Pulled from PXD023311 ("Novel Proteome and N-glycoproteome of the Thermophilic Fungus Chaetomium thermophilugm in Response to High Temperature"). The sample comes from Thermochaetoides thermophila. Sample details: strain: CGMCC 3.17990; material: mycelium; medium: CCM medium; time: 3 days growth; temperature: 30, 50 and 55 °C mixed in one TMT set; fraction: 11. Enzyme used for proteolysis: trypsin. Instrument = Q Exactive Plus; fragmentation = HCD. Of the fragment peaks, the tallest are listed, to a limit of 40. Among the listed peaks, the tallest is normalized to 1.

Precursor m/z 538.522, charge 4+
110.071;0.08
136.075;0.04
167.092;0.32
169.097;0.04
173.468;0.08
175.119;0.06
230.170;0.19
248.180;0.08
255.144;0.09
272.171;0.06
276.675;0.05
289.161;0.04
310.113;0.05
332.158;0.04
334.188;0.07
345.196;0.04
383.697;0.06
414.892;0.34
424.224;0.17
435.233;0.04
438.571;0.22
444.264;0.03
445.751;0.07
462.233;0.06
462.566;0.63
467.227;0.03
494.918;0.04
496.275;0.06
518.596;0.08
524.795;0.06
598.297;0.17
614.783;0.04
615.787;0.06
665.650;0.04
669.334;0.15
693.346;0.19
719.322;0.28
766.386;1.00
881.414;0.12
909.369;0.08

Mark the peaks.
y1 +R 175.12, y2 +P 272.17, y3 +Y 435.23, y4 +Y 598.30, y5 +A 669.33, y6 +P 766.39, y6²⁺ 383.70, y7 +D 881.41, b1 +[+229.1629]-D 345.20, b2 +V 444.26, b4 +C[+57.0215]D 719.32, b6³⁺ +K[+229.1629]H[+57.0215] 424.22, b7²⁺ +D 693.35, b7³⁺ 462.57, b8³⁺ +P 494.92, b9³⁺ +A 518.60, y2-NH3 255.14, internal PA 169.10, internal H[+57.0215]D 310.11, internal PAY 332.16, imm H 110.07, imm Y 136.08, tag ion 230.17

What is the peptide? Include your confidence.
[+229.1629]-DVC[+57.0215]DK[+229.1629]H[+57.0215]DPAYYPR (prob. 0.90)

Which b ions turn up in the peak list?
b1, b2, b4, b6, b7, b8 and b9.

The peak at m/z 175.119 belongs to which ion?
The ion y1 accounts for m/z 175.119: the last residue (R), charge 1+.

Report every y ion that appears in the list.
y1, y2, y3, y4, y5, y6 and y7.